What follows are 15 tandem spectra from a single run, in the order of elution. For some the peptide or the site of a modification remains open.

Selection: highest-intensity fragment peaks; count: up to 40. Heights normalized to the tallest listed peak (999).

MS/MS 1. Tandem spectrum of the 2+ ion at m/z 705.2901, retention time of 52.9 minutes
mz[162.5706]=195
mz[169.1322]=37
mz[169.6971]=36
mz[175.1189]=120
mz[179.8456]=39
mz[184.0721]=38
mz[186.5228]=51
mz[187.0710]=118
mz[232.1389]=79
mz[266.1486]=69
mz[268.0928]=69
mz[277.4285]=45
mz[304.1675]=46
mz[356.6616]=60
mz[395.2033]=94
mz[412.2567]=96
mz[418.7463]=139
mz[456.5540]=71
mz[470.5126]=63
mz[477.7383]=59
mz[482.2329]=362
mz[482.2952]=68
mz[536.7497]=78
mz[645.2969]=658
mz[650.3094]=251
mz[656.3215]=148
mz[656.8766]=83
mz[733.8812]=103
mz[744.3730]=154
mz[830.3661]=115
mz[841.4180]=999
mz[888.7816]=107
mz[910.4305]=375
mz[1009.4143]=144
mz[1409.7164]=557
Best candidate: DASQS[+79.9663]PVYSYGR, 0.98
Precursor error: -0.3 ppm
Intensity explained: 54%
Backbone bonds with an ion: 8 of 11
Measured neutral mass: 1408.566 Da
Identified fragments:
m/z 175.1189: y1 +R
m/z 232.1389: y2 +G
m/z 395.2033: y3 +Y
m/z 482.2329: y4 +S
m/z 645.2969: y5 +Y
m/z 744.3730: y6 +V
m/z 841.4180: y7 +P
m/z 187.0710: b2 +DA
m/z 910.4305: y8-98
m/z 830.3661: b8-98

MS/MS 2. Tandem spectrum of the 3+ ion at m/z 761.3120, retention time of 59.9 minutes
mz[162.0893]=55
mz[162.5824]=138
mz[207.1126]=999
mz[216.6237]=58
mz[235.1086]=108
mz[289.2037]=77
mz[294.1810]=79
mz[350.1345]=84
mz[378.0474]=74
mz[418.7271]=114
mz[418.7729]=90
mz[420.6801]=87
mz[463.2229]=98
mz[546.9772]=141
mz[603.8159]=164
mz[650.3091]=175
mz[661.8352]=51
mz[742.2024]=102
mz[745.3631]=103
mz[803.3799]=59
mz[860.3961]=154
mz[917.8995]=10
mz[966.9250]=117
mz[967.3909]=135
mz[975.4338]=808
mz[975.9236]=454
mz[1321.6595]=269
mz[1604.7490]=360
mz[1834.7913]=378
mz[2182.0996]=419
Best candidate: SFDDDDS[+79.9663]VDGSRPSSAQAAFK, 0.90
Precursor error: -1.3 ppm
Intensity explained: 51%
Backbone bonds with an ion: 5 of 20
Measured neutral mass: 2280.914 Da
Identified fragments:
m/z 294.1810: y2 +FK
m/z 603.8159: y12^2+
m/z 1321.6595: y13 +D
m/z 235.1086: b2 +SF
m/z 350.1345: b3 +D
m/z 1604.7490: y16-98
m/z 860.3961: y17-98^2+
m/z 975.4338: y19-98^2+
m/z 207.1126: a2

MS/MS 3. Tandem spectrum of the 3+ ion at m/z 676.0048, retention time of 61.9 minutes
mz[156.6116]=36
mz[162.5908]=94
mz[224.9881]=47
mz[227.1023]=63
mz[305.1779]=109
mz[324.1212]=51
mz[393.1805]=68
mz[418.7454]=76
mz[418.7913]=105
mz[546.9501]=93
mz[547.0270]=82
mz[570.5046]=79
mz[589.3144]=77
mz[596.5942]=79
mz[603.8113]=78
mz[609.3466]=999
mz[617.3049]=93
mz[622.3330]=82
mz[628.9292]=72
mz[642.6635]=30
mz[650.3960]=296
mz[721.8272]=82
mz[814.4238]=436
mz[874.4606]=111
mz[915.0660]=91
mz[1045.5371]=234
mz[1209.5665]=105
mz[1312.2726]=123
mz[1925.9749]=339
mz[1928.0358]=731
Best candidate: GGLKVETEPS[+79.9663]PEIPSHLR, 0.90
Precursor error: -0.3 ppm
Intensity explained: 36%
Backbone bonds with an ion: 3 of 17
Measured neutral mass: 2024.993 Da
Identified fragments:
m/z 609.3466: y5
m/z 305.1779: y5^2+
m/z 721.8272: y12^2+
m/z 814.4238: b8
m/z 622.3330: y11-98^2+
m/z 603.8113: b12-98^2+

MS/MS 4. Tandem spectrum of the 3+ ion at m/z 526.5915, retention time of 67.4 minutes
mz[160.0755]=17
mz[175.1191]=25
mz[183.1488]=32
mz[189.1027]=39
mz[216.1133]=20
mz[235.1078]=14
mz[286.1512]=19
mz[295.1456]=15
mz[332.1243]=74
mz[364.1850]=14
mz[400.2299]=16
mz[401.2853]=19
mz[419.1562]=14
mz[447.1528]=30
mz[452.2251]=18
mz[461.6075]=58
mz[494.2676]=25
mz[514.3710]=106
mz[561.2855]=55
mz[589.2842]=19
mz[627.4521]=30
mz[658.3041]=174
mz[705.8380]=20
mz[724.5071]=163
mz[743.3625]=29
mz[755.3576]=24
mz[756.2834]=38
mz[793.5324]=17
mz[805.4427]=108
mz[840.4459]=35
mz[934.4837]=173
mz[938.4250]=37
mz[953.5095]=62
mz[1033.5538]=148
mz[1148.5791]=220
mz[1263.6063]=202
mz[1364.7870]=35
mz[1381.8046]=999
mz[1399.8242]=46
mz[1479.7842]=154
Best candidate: REPS[+79.9663]HS[+79.9663]PILILR, 0.90
Precursor error: -0.1 ppm
Intensity explained: 14%
Backbone bonds with an ion: 6 of 11
Measured neutral mass: 1576.753 Da
Identified fragments:
m/z 175.1191: y1 +R
m/z 401.2853: y3 +IL
m/z 514.3710: y4 +L
m/z 627.4521: y5 +I
m/z 724.5071: y6 +P
m/z 286.1512: b2 +RE
m/z 793.5324: y7-98
m/z 452.2251: b4-98
m/z 589.2842: b5-98
m/z 295.1456: b5-98^2+
m/z 756.2834: b6-98

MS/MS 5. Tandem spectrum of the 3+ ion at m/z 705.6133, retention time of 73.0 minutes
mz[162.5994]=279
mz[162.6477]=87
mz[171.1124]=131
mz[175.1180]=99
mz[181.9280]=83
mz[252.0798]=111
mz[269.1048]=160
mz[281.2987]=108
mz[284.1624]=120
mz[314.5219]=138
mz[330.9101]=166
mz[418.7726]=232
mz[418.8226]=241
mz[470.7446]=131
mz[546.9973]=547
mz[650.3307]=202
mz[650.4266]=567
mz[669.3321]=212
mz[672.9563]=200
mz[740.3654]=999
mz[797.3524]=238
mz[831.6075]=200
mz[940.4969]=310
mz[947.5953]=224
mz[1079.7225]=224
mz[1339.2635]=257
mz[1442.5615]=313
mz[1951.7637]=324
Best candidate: MHGDLS[+79.9663]AS[+79.9663]DTSLADLHER, 0.55; MHGDLS[+79.9663]ASDT[+79.9663]SLADLHER, 0.15; MHGDLSAS[+79.9663]DT[+79.9663]SLADLHER, 0.15
Measured neutral mass: 2113.818 Da
Identified fragments for the leading candidate:
m/z 175.1180: y1 +R
m/z 669.3321: y5
m/z 740.3654: y6 +A
m/z 940.4969: y8 +SL
m/z 470.7446: y8^2+
m/z 269.1048: b2 +MH
m/z 672.9563: prec-98^3+

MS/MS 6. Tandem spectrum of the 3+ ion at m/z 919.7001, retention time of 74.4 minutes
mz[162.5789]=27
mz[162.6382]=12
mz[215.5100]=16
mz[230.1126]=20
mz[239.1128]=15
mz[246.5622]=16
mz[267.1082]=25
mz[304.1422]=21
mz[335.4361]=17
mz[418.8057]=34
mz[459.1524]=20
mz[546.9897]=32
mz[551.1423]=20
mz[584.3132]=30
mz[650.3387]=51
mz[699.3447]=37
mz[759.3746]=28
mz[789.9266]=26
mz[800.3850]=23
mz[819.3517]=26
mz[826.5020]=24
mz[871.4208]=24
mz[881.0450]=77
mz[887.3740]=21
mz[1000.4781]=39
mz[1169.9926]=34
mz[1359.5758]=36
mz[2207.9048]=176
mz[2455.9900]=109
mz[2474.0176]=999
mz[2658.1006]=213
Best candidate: S[+79.9663]PHESSESFSDKDEDEATDYVFR, 0.70; SPHES[+79.9663]SESFSDKDEDEATDYVFR, 0.05; SPHESS[+79.9663]ESFSDKDEDEATDYVFR, 0.05
Measured neutral mass: 2756.078 Da
Identified fragments for the leading candidate:
m/z 584.3132: y4
m/z 699.3447: y5 +D
m/z 800.3850: y6 +T
m/z 871.4208: y7 +A
m/z 1000.4781: y8 +E
m/z 1359.5758: y11 +DED
m/z 1169.9926: y20-17^2+
m/z 304.1422: b3-98

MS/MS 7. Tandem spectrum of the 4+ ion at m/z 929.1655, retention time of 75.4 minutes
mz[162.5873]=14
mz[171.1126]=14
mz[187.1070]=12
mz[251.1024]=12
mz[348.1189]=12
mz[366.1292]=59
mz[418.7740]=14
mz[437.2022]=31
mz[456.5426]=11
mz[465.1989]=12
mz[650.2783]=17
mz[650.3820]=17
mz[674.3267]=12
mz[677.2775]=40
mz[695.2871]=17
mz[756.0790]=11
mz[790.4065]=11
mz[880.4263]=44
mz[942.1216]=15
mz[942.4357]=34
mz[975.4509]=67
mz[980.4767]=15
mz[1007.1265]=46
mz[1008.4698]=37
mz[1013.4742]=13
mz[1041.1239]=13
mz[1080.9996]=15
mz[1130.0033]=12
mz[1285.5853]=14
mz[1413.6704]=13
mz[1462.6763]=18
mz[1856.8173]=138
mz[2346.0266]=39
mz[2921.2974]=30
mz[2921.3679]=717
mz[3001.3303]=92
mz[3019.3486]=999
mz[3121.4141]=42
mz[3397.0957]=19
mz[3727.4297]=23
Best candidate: YSDVETPPSATGYSYAEDSDSGVRS[+79.9663]PLKHSFQR, 0.45; YSDVETPPSATGYSYAEDS[+79.9663]DSGVRSPLKHSFQR, 0.10; YSDVETPPSATGYSYAEDSDS[+79.9663]GVRSPLKHSFQR, 0.10; YSDVETPPSATGYSY[+79.9663]AEDSDSGVRSPLKHSFQR, 0.05
Measured neutral mass: 3712.633 Da
Identified fragments for the leading candidate:
m/z 674.3267: y5
m/z 1130.0033: y19^2+
m/z 2346.0266: y20 +S
m/z 942.4357: y25^3+
m/z 3019.3486: y27 +PP
m/z 1007.1265: y27^3+
m/z 251.1024: b2 +YS
m/z 366.1292: b3 +D
m/z 465.1989: b4 +V
m/z 695.2871: b6 +ET
m/z 2921.3679: y27-98
m/z 3001.3303: y27-18
m/z 348.1189: b3-18
m/z 677.2775: b6-18
m/z 437.2022: a4

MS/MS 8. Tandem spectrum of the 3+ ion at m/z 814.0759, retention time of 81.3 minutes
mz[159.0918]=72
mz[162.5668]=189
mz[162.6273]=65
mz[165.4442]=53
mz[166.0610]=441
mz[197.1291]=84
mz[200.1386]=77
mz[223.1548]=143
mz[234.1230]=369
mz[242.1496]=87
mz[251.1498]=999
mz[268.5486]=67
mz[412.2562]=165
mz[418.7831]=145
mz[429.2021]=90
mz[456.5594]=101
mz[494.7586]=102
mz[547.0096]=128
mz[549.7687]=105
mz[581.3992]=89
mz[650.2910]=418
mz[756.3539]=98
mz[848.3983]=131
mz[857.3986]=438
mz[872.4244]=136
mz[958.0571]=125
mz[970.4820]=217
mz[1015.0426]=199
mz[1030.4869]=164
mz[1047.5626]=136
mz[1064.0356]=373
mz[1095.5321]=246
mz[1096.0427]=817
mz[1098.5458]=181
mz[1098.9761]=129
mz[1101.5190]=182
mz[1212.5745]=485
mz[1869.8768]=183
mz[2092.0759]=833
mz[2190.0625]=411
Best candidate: IHPM[+15.9949]AYQLQLQAASSFKS[+79.9663]PVK, 0.90
Precursor error: +1.5 ppm
Intensity explained: 52%
Backbone bonds with an ion: 7 of 20
Measured neutral mass: 2439.206 Da
Identified fragments:
m/z 872.4244: y7
m/z 1030.4869: y9 +AS
m/z 1101.5190: y10 +A
m/z 2190.0625: y19
m/z 1095.5321: y19^2+
m/z 251.1498: b2 +IH
m/z 857.3986: b7
m/z 429.2021: b7^2+
m/z 970.4820: b8 +L
m/z 1098.5458: b9 +Q
m/z 549.7687: b9^2+
m/z 412.2562: y4-98
m/z 1212.5745: y11-17
m/z 2092.0759: y19-98
m/z 223.1548: a2
m/z 197.1291: int PV
m/z 242.1496: int QL

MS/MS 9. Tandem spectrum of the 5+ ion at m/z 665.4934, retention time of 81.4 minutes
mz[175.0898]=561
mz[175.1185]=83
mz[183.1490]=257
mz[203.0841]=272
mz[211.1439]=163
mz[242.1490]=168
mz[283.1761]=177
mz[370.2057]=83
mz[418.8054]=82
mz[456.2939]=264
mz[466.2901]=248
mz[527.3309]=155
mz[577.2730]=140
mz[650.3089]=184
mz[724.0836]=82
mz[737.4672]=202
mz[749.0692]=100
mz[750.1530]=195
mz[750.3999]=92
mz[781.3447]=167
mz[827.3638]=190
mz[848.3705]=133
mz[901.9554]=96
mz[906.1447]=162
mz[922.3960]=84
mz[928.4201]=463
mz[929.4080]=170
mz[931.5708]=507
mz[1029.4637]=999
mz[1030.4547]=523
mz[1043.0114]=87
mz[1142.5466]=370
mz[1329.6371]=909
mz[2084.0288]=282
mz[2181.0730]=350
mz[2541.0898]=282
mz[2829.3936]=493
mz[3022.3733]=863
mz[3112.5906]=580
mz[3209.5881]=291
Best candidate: AMLQQLHGVS[+79.9663]MYSHDEHHITTYSWSER, 0.35; AMLQQLHGVSMYS[+79.9663]HDEHHITTYSWSER, 0.25; AMLQQLHGVSMY[+79.9663]SHDEHHITTYSWSER, 0.25
Measured neutral mass: 3322.431 Da
Identified fragments for the leading candidate:
m/z 175.1185: y1 +R
m/z 577.2730: y4 +WSE
m/z 827.3638: y6 +YS
m/z 928.4201: y7 +T
m/z 1029.4637: y8 +T
m/z 1142.5466: y9 +I
m/z 203.0841: b2 +AM
m/z 2541.0898: y21-98
m/z 175.0898: a2
m/z 370.2057: int LQQ

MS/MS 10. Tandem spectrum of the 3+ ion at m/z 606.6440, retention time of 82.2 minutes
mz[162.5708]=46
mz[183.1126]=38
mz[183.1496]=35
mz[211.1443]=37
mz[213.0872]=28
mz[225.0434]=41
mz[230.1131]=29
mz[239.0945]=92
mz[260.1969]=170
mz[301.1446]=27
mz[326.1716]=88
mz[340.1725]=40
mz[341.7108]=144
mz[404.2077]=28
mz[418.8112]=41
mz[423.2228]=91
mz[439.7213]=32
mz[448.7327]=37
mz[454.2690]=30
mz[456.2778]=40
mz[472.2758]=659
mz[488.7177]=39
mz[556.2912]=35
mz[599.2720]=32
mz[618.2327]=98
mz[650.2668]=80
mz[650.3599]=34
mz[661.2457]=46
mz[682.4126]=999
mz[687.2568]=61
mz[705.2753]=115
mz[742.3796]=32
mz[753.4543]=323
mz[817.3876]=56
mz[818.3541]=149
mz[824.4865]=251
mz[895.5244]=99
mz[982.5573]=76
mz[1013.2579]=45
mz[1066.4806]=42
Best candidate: NRS[+79.9663]PTSLSAAAPLPDLK, 0.90; NRSPTS[+79.9663]LSAAAPLPDLK, 0.05
Precursor error: +1.0 ppm
Intensity explained: 78%
Backbone bonds with an ion: 7 of 16
Measured neutral mass: 1816.910 Da
Identified fragments for the leading candidate:
m/z 260.1969: y2 +LK
m/z 472.2758: y4 +PD
m/z 682.4126: y6 +PL
m/z 341.7108: y6^2+
m/z 753.4543: y7 +A
m/z 824.4865: y8 +A
m/z 895.5244: y9 +A
m/z 982.5573: y10 +S
m/z 454.2690: y4-18
m/z 340.1725: b3-98
m/z 705.2753: b6-18
m/z 818.3541: b7-18
m/z 448.7327: b9-98^2+
m/z 488.7177: b9-18^2+
m/z 183.1496: int PL-28
m/z 211.1443: int PL
m/z 213.0872: int PD
m/z 230.1131: int SAA
m/z 326.1716: int LPD
m/z 423.2228: int PLPD

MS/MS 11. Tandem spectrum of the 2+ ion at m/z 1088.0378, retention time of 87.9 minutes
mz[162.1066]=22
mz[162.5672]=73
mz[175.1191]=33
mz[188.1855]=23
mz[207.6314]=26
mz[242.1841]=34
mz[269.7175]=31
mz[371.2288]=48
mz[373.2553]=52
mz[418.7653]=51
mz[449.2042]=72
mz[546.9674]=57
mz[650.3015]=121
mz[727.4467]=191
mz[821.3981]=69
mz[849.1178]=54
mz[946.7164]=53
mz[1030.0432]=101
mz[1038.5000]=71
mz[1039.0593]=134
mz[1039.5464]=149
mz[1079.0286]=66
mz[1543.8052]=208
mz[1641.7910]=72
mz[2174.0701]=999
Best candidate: IKEYPLYTEGSS[+79.9663]PSAVVVR, 0.80; IKEYPLYTEGS[+79.9663]SPSAVVVR, 0.10
Measured neutral mass: 2174.061 Da
Identified fragments for the leading candidate:
m/z 175.1191: y1 +R
m/z 373.2553: y3 +VV
m/z 727.4467: y7
m/z 1038.5000: y10 +GSS[+79.9663]
m/z 1641.7910: y15
m/z 821.3981: y15^2+
m/z 242.1841: b2 +IK
m/z 371.2288: b3 +E
m/z 1543.8052: y15-98
m/z 1039.0593: prec-98^2+
m/z 1079.0286: prec-18^2+

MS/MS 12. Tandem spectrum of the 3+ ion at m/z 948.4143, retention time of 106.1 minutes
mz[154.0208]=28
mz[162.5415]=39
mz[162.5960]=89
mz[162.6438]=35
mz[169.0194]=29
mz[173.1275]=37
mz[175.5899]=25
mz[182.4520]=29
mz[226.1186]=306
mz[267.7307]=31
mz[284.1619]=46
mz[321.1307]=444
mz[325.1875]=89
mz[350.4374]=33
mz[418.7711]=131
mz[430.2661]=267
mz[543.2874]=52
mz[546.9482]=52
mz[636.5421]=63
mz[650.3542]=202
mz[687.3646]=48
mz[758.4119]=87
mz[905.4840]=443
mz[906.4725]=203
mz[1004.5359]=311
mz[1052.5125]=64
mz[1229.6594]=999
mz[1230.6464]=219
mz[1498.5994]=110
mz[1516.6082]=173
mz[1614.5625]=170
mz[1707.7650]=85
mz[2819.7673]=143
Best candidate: S[+79.9663]TFSLHEEEEDTEPQVFAEQPSVK, 0.50; STFS[+79.9663]LHEEEEDTEPQVFAEQPSVK, 0.25; ST[+79.9663]FSLHEEEEDTEPQVFAEQPSVK, 0.15
Measured neutral mass: 2842.221 Da
Identified fragments for the leading candidate:
m/z 430.2661: y4
m/z 687.3646: y6 +EQ
m/z 758.4119: y7 +A
m/z 905.4840: y8 +F
m/z 1004.5359: y9 +V
m/z 1229.6594: y11 +PQ
m/z 1614.5625: b13
m/z 1516.6082: b13-98
m/z 226.1186: int PQ
m/z 284.1619: int PSV
m/z 325.1875: int PQV

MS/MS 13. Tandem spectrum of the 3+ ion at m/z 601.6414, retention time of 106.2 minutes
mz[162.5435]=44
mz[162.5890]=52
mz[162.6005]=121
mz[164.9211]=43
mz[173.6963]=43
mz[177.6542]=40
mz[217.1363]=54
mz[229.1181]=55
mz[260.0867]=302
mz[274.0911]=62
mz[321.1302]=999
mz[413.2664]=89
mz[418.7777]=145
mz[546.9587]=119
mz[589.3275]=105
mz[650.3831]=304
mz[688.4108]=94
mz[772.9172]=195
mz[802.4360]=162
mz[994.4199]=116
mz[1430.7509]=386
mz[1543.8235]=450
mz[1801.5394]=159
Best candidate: SGDLEEELKNVTNNLK, 0.90
Precursor error: -1.9 ppm
Intensity explained: 34%
Backbone bonds with an ion: 4 of 15
Measured neutral mass: 1801.902 Da
Identified fragments:
m/z 589.3275: y5
m/z 802.4360: y7 +NV
m/z 1430.7509: y12
m/z 1543.8235: y13 +L
m/z 260.0867: b3 +SGD

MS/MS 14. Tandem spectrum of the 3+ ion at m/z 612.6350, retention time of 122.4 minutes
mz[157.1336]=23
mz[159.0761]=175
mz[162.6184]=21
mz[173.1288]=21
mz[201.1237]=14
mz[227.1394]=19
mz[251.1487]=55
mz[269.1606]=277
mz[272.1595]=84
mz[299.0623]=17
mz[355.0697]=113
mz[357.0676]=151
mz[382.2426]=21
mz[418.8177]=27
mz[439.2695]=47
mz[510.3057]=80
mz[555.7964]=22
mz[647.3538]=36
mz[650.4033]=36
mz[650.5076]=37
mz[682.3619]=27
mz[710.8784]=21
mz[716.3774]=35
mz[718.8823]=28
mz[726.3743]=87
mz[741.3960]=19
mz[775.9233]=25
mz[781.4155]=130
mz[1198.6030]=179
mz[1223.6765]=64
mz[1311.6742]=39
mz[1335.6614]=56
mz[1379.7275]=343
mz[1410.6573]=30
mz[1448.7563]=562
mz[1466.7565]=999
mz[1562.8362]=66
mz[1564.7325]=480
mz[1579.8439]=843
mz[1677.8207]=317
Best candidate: SALSS[+79.9663]SLRDLSEAGLHL, 0.50; SALSSS[+79.9663]LRDLSEAGLHL, 0.25; SALS[+79.9663]SSLRDLSEAGLHL, 0.20
Measured neutral mass: 1834.883 Da
Identified fragments for the leading candidate:
m/z 269.1606: y2 +HL
m/z 382.2426: y3 +L
m/z 439.2695: y4 +G
m/z 510.3057: y5 +A
m/z 726.3743: y7 +SE
m/z 555.7964: y10^2+ +RDL
m/z 1223.6765: y11 +L
m/z 1564.7325: y14 +SS[+79.9663]S
m/z 1677.8207: y15 +L
m/z 159.0761: b2 +SA
m/z 272.1595: b3 +L
m/z 251.1487: y2-18
m/z 1379.7275: y13-98
m/z 1466.7565: y14-98
m/z 1579.8439: y15-98
m/z 173.1288: int LS-28
m/z 201.1237: int LS

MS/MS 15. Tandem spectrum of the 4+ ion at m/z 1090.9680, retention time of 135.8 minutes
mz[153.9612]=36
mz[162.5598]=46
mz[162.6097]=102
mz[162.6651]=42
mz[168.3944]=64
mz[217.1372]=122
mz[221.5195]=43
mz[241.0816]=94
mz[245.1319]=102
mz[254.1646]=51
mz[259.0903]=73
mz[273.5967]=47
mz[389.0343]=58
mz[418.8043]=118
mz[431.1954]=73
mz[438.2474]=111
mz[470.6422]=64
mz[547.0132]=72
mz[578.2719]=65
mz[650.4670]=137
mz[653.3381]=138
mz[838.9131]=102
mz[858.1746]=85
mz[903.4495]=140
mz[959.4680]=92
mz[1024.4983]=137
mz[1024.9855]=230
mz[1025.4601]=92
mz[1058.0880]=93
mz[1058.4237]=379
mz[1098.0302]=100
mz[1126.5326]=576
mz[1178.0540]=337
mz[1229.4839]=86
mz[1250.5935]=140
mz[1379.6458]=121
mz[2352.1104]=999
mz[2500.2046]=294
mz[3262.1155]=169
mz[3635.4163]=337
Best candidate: MIADIFGES[+79.9663]GDEEEEEFTGFNQEELEAERPQSQAPGHK, 0.90
Precursor error: +0.0 ppm
Intensity explained: 35%
Backbone bonds with an ion: 11 of 37
Measured neutral mass: 4359.843 Da
Identified fragments:
m/z 438.2474: y4
m/z 653.3381: y12^2+
m/z 838.9131: y15^2+ +ELE
m/z 903.4495: y16^2+ +E
m/z 1024.4983: y18^2+ +NQ
m/z 1098.0302: y19^2+ +F
m/z 1126.5326: y20^2+ +G
m/z 2500.2046: y22 +FT
m/z 1250.5935: y22^2+
m/z 1379.6458: y24^2+ +EE
m/z 245.1319: b2 +MI
m/z 431.1954: b4 +AD
m/z 217.1372: a2

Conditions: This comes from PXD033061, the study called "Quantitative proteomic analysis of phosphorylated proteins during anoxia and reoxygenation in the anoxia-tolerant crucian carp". organism=Carassius carassius. The study asks how protein phosphorylation in the brain and liver of the anoxia-tolerant crucian carp changes during anoxia and reoxygenation. Fish were kept 5 days in normoxia, 5 days in anoxia, or 5 days in anoxia followed by 1 day of reoxygenation, and phosphopeptides were quantified label-free. This deposit holds only brain runs. Recorded for this sample: material: brain; extract: phosphopeptides (TiO2 enrichment). Proteins were digested with trypsin. The mass spectrometer used for acquisition was Q Exactive.